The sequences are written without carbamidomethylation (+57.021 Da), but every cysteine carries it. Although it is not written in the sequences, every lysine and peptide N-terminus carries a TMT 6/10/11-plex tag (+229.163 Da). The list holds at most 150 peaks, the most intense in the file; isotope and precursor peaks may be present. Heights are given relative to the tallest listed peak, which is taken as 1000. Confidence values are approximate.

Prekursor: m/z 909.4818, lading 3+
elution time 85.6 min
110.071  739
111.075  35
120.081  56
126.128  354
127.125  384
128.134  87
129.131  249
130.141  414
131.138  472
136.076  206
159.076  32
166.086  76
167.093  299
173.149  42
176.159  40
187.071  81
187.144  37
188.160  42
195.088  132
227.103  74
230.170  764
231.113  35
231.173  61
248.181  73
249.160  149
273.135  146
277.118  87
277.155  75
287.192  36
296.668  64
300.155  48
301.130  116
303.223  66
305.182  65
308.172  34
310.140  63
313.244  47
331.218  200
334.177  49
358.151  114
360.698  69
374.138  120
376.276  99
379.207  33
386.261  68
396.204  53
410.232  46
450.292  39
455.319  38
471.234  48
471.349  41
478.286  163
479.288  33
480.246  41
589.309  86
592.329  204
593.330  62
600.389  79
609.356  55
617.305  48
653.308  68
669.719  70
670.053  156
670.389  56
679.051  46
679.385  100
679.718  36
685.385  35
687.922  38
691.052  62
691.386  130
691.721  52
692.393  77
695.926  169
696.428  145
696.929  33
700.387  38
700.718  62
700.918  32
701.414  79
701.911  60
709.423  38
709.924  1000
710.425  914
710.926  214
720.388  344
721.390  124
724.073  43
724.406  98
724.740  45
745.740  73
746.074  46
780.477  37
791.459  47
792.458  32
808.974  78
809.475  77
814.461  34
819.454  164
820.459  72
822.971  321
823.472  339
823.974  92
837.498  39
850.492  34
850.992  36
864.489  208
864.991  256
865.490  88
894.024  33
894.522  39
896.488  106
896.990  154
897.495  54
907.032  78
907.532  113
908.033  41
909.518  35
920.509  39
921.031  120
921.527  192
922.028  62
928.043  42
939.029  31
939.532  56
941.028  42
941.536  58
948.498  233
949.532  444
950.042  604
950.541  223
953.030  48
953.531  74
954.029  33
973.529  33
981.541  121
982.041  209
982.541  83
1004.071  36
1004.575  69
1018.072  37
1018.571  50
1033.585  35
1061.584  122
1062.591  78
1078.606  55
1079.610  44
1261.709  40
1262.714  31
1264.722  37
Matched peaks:
110.07 → Imm-H
111.08 → Imm-H+i
120.08 → Imm-F
126.13 → reporter
127.13 → reporter
128.13 → reporter
129.13 → reporter
130.14 → reporter
131.14 → reporter
136.08 → Imm-Y
166.09 → y1
230.17 → whole tag
231.17 → whole tag+i
277.12 → y2-18
300.16 → int(LGE)
303.22 → a1
308.17 → int(IGH)
331.22 → b1
334.18 → int(YLG)
358.15 → int(GHY)
374.14 → int(PEM(ox))
450.29 → a2
471.23 → int(IGHY)
478.29 → b2
479.29 → b2+i
592.33 → b3
593.33 → b3+i
600.39 → int(EIK)
692.39 → a4
700.92 → b8-18(2+)
701.41 → b8-17(2+)
701.91 → b8-17(2+)+i
709.92 → b8(2+)
710.43 → b8(2+)+i
710.93 → b8(2+)+2i
720.39 → b4
721.39 → b4+i
791.46 → a5
792.46 → a5+i
814.46 → b10-17(2+)
819.45 → b5
820.46 → b5+i
822.97 → b10(2+)
823.47 → b10(2+)+i
823.97 → b10(2+)+2i
896.49 → b11(2+)
896.99 → b11(2+)+i
897.50 → b11(2+)+2i
920.51 → a6
948.50 → b6
953.03 → b12(2+)
953.53 → b12(2+)+i
954.03 → b12(2+)+2i
981.54 → b13(2+)
982.04 → b13(2+)+i
982.54 → b13(2+)+2i
1033.59 → a7
1061.58 → b7
1062.59 → b7+i
Likeliest peptide: TFNQVEIKPEM(ox)IGHYLGEF (99%)
Molecular formula: C120[13C]8H194N26[15N]2O35S
Monoisotopic mass: 2725.4191 Da
Intensity explained: 59%
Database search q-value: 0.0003
Termini: one end was not made by the enzyme
Order not fixed by the main ion series: P9-E10, H14-E18

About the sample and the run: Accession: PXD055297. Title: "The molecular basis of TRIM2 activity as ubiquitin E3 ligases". The study covers Homo sapiens and Mus musculus. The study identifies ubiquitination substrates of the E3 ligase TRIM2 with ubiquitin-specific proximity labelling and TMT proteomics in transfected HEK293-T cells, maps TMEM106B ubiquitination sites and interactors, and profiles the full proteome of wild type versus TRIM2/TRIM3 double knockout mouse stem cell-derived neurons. The protein sample was treated with trypsin for digestion. Fragmented using HCD.